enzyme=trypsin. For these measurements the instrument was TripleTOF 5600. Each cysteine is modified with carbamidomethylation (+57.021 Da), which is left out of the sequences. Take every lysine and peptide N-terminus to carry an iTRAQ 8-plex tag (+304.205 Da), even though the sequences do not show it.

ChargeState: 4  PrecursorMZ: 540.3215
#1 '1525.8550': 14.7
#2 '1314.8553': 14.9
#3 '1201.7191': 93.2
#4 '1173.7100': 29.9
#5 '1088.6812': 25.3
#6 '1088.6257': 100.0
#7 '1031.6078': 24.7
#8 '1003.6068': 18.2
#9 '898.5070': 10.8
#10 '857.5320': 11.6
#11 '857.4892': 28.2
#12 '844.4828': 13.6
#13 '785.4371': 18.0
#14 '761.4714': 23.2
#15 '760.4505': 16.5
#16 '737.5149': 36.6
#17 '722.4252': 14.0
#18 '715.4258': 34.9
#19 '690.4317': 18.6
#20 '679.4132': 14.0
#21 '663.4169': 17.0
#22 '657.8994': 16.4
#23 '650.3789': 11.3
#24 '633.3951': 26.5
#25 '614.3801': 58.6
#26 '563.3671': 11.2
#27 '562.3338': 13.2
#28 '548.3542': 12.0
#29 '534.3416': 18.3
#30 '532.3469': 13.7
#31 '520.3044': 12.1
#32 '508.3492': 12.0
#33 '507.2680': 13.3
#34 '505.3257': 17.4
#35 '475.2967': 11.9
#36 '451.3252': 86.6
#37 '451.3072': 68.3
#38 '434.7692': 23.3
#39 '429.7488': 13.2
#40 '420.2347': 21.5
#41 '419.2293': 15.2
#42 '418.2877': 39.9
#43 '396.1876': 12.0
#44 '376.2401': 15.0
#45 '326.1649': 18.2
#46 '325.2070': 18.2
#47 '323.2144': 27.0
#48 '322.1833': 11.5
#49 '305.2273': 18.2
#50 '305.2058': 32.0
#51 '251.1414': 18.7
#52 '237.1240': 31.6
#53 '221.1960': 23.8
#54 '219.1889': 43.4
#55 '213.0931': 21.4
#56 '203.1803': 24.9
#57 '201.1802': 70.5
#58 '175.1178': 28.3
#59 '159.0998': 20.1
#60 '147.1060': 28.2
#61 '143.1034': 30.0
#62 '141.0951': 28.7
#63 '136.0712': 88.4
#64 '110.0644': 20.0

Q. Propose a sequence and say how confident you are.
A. KMYGLIETYK - 99%

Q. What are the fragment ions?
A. {"451.3252": "y1", "614.3801": "y2", "657.8994": "b6^2", "715.4258": "y3", "722.4252": "b7^2", "737.5149": "b1", "844.4828": "y4", "1003.6068": "a3", "1031.6078": "b3", "1088.6257": "b4", "1201.7191": "b5"}

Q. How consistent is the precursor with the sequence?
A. The theoretical m/z is 540.3232, which gives an error of -3.1 ppm.

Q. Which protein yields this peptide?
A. Sucrose synthase (Ahy_B03g065216, A0A445A116), residues 631 to 640; it is shared, with other genes numbering 3.

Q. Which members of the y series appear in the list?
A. y1, y2, y3 and y4.

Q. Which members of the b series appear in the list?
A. b1, b3, b4, b5, b6 and b7.